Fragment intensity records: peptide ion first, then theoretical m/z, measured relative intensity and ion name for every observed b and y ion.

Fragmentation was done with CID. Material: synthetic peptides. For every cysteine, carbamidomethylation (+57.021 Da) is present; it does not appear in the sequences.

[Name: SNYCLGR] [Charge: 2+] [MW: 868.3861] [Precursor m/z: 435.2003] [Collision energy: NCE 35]
175.119  30 (y1),
202.082  415 (b2),
232.140  338 (y2),
253.131  7 (y4++),
334.663  241 (y5++),
345.224  374 (y3),
365.146  258 (b3),
391.684  67 (y6++),
505.255  533 (y4),
525.176  70 (b4),
638.260  80 (b5),
668.318  999 (y5),
695.282  14 (b6),
782.361  6 (y6)
END

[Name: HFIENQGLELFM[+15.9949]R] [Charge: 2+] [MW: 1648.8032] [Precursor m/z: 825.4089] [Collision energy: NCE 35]
285.135  498 (b2),
322.154  34 (y2),
385.185  5 (b6++),
398.219  142 (b3),
441.231  3 (y7++),
469.223  163 (y3),
470.238  24 (b8++),
505.260  18 (y8++),
527.261  208 (b4),
562.282  3 (y9++),
582.307  321 (y4),
591.301  3 (b10++),
626.803  18 (y10++),
641.304  146 (b5),
683.345  21 (y11++),
711.349  267 (y5),
738.353  11 (b12++),
756.879  197 (y12++),
769.363  299 (b6),
881.455  511 (y7),
939.468  181 (b8),
1009.514  173 (y8),
1068.511  332 (b9),
1123.556  415 (y9),
1181.595  249 (b10),
1252.599  542 (y10),
1328.663  106 (b11),
1365.683  999 (y11),
1475.699  66 (b12),
1512.752  134 (y12)
END

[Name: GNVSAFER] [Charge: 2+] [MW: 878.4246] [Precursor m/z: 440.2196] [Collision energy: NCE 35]
172.072  249 (b2),
175.119  30 (y1),
271.140  327 (b3),
304.162  49 (y2),
305.153  9 (y5++),
354.687  81 (y6++),
358.172  118 (b4),
429.209  106 (b5),
451.230  264 (y3),
522.267  299 (y4),
576.278  21 (b6),
609.299  999 (y5),
705.320  28 (b7),
708.367  215 (y6),
822.410  1 (y7)
END

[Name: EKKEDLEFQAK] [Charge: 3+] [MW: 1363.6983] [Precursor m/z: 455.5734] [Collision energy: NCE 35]
147.113  100 (y1),
218.150  124 (y2),
247.142  88 (y4++),
258.145  54 (b2),
311.663  36 (y5++),
315.658  133 (b5++),
346.208  110 (y3),
368.205  330 (y6++),
372.200  52 (b6++),
386.240  25 (b3),
425.719  45 (y7++),
436.722  200 (b7++),
490.240  23 (y8++),
493.277  999 (y4),
515.282  39 (b4),
554.288  191 (y9++),
574.285  32 (b9++),
609.804  416 (b10++),
618.335  88 (y10++),
622.320  566 (y5),
630.309  110 (b5),
735.404  317 (y6),
743.393  19 (b6),
850.430  15 (y7),
872.436  9 (b7),
979.473  2 (y8)
END

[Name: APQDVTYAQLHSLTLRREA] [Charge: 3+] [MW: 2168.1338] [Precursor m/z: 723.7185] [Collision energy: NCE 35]
219.098  1 (y2),
266.154  3 (y4++),
297.156  8 (b3),
373.219  4 (y6++),
375.199  4 (y3),
412.183  57 (b4),
429.761  6 (y7++),
473.277  16 (y8++),
511.251  55 (b5),
531.300  2 (y4),
541.807  33 (y9++),
598.349  25 (y10++),
612.299  17 (b6),
644.384  19 (y5),
656.320  45 (b12++),
662.378  412 (y11++),
697.897  189 (y12++),
712.862  41 (b13++),
745.432  11 (y6),
763.386  7 (b14++),
775.362  14 (b7),
779.428  308 (y13++),
819.928  12 (b15++),
829.952  999 (y14++),
846.399  21 (b8),
858.516  16 (y7),
879.487  444 (y15++),
897.979  17 (b16++),
937.000  710 (y16++),
945.548  5 (y8),
974.458  7 (b9),
1001.029  621 (y17++),
1040.550  6 (b18++),
1049.556  23 (y18++),
1082.607  2 (y9),
1087.542  5 (b10),
1195.691  1 (y10),
1224.601  3 (b11),
1311.633  1 (b12)
END

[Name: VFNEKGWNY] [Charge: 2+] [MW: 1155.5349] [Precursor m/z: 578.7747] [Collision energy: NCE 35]
182.081  94 (y1),
247.144  274 (b2),
296.124  255 (y2),
309.666  3 (b5++),
338.177  1 (b6++),
361.187  53 (b3),
431.216  17 (b7++),
455.706  41 (y7++),
482.203  16 (y3),
488.238  482 (b8++),
490.230  114 (b4),
529.241  143 (y8++),
539.225  77 (y4),
618.325  86 (b5),
667.320  118 (y5),
675.346  34 (b6),
796.362  136 (y6),
861.425  455 (b7),
910.405  999 (y7),
975.468  354 (b8),
1057.474  59 (y8)
END

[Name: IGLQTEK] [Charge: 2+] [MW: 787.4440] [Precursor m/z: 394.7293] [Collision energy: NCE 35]
147.113  39 (y1),
171.113  163 (b2),
253.134  1 (y4++),
276.155  19 (y2),
284.197  50 (b3),
309.676  85 (y5++),
338.187  5 (y6++),
377.203  151 (y3),
412.255  40 (b4),
505.262  226 (y4),
513.303  5 (b5),
618.346  484 (y5),
642.346  32 (b6),
675.367  999 (y6)
END

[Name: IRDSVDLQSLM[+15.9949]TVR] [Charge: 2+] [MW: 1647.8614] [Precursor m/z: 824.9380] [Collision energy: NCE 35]
270.192  31 (b2),
274.187  11 (y2),
375.235  17 (y3),
385.219  100 (b3),
400.219  2 (b7++),
464.248  3 (b8++),
472.251  17 (b4),
482.268  4 (y8++),
507.764  1 (b9++),
522.270  13 (y4),
539.782  4 (y9++),
564.306  5 (b10++),
571.320  44 (b5),
589.316  23 (y10++),
635.354  16 (y5),
637.824  9 (b11++),
686.347  999 (b6),
688.348  62 (b12++),
690.345  5 (y12++),
722.387  42 (y6),
768.396  24 (y13++),
799.431  47 (b7),
850.445  27 (y7),
927.489  55 (b8),
963.529  612 (y8),
1014.521  56 (b9),
1078.556  56 (y9),
1127.605  43 (b10),
1177.625  12 (y10),
1264.657  89 (y11),
1274.641  19 (b11),
1375.689  10 (b12),
1379.683  62 (y12),
1474.757  43 (b13),
1535.785  1 (y13)
END

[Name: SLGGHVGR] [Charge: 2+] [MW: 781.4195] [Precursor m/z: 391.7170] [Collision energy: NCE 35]
175.119  29 (y1),
201.123  160 (b2),
232.140  99 (y2),
234.638  100 (y4++),
258.145  26 (b3),
263.148  58 (y5++),
276.150  8 (b6++),
291.659  955 (y6++),
304.661  4 (b7++),
315.166  22 (b4),
331.209  128 (y3),
348.201  117 (y7++),
452.225  60 (b5),
468.268  78 (y4),
525.289  84 (y5),
551.294  67 (b6),
582.311  999 (y6),
608.315  14 (b7),
695.395  4 (y7)
END

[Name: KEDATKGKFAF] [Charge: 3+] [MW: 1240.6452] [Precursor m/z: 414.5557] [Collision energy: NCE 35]
166.086  265 (y1),
187.090  3 (b3++),
237.123  55 (y2),
258.145  13 (b2),
273.132  5 (b5++),
285.158  9 (y5++),
337.179  12 (b6++),
349.205  139 (y6++),
365.690  41 (b7++),
373.172  204 (b3),
384.192  21 (y3),
399.729  131 (y7++),
429.738  29 (b8++),
435.248  999 (y8++),
444.209  19 (b4),
492.761  190 (y9++),
503.272  43 (b9++),
512.287  29 (y4),
538.790  214 (b10++),
545.257  67 (b5),
557.282  541 (y10++),
569.308  498 (y5),
673.352  8 (b6),
697.403  54 (y6),
730.373  11 (b7),
798.451  6 (y7),
858.468  2 (b8),
869.488  3 (y8)
END

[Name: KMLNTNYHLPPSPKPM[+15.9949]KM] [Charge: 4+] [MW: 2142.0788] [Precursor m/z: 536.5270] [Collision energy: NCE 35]
150.058  2 (y1),
187.117  3 (b3++),
213.098  10 (y3++),
217.450  51 (y5+++),
244.138  19 (b4++),
249.801  6 (y6+++),
260.143  21 (b2),
261.624  29 (y4++),
278.153  18 (y2),
278.812  13 (y7+++),
311.163  9 (y8+++),
325.672  12 (y5++),
334.832  5 (b8+++),
343.514  44 (y9+++),
373.227  43 (b3),
374.198  87 (y6++),
381.208  33 (y10+++),
417.714  32 (y7++),
425.189  28 (y3),
426.895  128 (y11+++),
433.215  20 (b7++),
437.229  12 (b11+++),
466.240  65 (b12+++),
466.241  65 (y8++),
481.249  81 (y12+++),
498.590  48 (b13+++),
501.745  315 (b8++),
514.767  562 (y9++),
519.263  244 (y13+++),
522.241  349 (y4),
541.289  11 (b14+++),
558.287  307 (b9++),
571.309  208 (y10++),
573.640  38 (b15+++),
588.317  23 (b5),
590.960  95 (y15+++),
606.813  68 (b10++),
622.652  64 (b16+++),
628.655  414 (y16+++),
639.839  143 (y11++),
650.336  52 (y5),
655.340  50 (b11++),
672.335  999 (y17+++),
698.856  159 (b12++),
702.360  54 (b6),
721.370  196 (y12++),
747.382  79 (b13++),
747.389  79 (y6),
778.392  40 (y13++),
811.430  46 (b14++),
828.915  60 (y14++),
834.421  23 (y7),
859.956  12 (b15++),
865.424  77 (b7),
885.937  180 (y15++),
931.474  45 (y8),
933.474  39 (b16++),
942.479  53 (y16++),
997.521  1 (b17++),
1002.483  20 (b8),
1028.527  56 (y9),
1115.567  99 (b9),
1141.611  2 (y10),
1396.704  1 (b12),
1441.733  1 (y12)
END